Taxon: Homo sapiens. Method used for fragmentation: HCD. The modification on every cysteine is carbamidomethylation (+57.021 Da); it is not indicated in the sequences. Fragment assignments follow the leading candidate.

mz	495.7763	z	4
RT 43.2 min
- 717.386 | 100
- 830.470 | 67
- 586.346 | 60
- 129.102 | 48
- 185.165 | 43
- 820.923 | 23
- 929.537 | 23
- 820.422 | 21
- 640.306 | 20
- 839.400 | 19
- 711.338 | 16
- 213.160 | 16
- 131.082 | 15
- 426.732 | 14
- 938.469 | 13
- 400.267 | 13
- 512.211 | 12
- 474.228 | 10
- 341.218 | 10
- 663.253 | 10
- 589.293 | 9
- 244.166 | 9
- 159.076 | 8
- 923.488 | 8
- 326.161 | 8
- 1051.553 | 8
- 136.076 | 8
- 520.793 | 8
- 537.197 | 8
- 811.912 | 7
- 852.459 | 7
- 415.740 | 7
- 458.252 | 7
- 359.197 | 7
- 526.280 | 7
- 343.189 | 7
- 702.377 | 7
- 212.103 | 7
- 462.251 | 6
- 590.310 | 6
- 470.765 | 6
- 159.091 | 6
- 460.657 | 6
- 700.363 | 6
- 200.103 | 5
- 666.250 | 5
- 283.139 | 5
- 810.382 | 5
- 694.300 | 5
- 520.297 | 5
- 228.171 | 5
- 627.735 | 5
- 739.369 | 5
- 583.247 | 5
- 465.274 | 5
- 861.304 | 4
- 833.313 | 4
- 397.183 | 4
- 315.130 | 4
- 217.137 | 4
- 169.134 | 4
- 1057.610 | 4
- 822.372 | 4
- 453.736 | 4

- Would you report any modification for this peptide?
  No modifications to list.

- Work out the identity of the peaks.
  - y2, 244.17
- y3, 400.27
- y4, 586.35
- y5, 717.39
- y5++, 359.20
- y6, 830.47
- y6++, 415.74
- y7, 929.54
- y7++, 465.27
- y14++, 820.42
- b2, 213.16
- b8, 852.46
- b8++, 426.73
- b9, 923.49
- b9++, 462.25
- b10, 1051.55
- b10++, 526.28
- y1-H2O, 129.10
- y5-NH3, 700.36
- y8-NH3++, 520.79
- y14-NH3++, 811.91
- b9-NH3++, 453.74
- a2, 185.17
- internal-AQ, 200.10
- internal-PN, 212.10
- internal-VK, 228.17
- internal-PNA, 283.14
- internal-DAQ, 315.13
- internal-QVL, 341.22
- internal-WR, 343.19
- internal-PNAN, 397.18
- internal-MWR, 474.23
- internal-PNAND, 512.21
- internal-PNANDA, 583.25
- Imm-W, 159.09
- y14++ isotope, 820.92

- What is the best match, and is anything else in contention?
  LVKPNANDAQVLMWRPK
Conf.: 99%

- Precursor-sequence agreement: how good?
  That is an error of -0.7 ppm, since the calculated m/z is 495.7766.

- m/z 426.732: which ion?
  The peak at m/z 426.732 is b8++: the first 8 residues (LVKPNAND), charge 2+.

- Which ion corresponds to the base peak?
  The identity of the m/z 717.386 peak is y5: the last 5 residues (MWRPK), charge 1+.